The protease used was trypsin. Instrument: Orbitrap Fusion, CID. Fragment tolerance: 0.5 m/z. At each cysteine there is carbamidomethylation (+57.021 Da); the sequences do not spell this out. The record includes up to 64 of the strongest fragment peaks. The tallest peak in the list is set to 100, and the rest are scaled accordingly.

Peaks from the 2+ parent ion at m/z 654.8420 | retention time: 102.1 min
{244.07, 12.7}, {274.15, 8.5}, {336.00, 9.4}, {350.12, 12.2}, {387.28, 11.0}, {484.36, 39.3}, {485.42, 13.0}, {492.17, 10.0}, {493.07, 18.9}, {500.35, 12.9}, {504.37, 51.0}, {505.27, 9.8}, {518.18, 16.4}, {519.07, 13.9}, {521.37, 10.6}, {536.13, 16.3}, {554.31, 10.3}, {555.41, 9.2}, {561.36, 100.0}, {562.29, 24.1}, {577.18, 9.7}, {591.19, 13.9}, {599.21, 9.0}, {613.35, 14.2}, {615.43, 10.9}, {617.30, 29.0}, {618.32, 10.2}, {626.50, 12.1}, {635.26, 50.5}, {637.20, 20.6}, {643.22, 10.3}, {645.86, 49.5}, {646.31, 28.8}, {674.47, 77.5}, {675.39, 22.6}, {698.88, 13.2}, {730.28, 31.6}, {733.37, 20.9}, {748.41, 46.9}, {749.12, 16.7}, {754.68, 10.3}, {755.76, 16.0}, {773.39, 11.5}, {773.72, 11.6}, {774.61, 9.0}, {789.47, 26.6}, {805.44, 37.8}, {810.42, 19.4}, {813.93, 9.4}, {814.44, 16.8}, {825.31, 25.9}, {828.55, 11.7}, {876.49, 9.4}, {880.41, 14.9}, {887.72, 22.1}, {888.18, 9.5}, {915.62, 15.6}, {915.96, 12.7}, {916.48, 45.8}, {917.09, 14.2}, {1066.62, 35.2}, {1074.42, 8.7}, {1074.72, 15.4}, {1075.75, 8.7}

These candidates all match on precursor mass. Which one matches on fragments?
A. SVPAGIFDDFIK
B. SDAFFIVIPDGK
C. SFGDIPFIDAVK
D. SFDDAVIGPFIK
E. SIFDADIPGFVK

D, that is, SFDDAVIGPFIK.

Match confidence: 0.99
Labelled peaks: 504.37 y4, 561.36 y5, 674.47 y6, 773.39 y7, 387.28 y7²⁺, 1074.72 y10, 350.12 b3, 536.13 b5, 635.26 b6, 748.41 b7, 805.44 b8, 518.18 b5-H2O, 617.30 b6-H2O, 730.28 b7-H2O, 645.86 precursor-H2O²⁺, 505.27 y4 13C, 562.29 y5 13C, 618.32 b6-H2O 13C, 675.39 y6 13C, 1075.75 y10 13C